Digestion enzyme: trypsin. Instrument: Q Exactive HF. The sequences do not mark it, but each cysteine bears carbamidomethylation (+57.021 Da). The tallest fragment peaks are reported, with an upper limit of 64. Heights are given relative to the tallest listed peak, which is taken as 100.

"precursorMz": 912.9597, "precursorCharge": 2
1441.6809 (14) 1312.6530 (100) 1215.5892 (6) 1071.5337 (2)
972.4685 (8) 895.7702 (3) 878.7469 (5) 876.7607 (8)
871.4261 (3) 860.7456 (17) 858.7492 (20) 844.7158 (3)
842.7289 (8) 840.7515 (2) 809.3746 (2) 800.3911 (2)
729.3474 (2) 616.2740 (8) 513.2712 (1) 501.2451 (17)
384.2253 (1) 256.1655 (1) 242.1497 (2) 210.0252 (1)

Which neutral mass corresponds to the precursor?
1823.905 Da, found by subtracting 1.00728 from the m/z and multiplying the difference by 2.

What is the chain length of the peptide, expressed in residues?
Its length is 17 residues.

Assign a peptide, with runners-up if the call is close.
AALQEPGSVTAALN(deam)YYR - secure, 99%

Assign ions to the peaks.
242.1497: internal LQ
256.1655: b3
384.2253: b4
501.2451: y3
513.2712: b5
616.2740: y4
729.3474: y5
800.3911: y6
871.4261: y7
972.4685: y8
1071.5337: y9
1215.5892: y11
1312.6530: y12
1441.6809: y13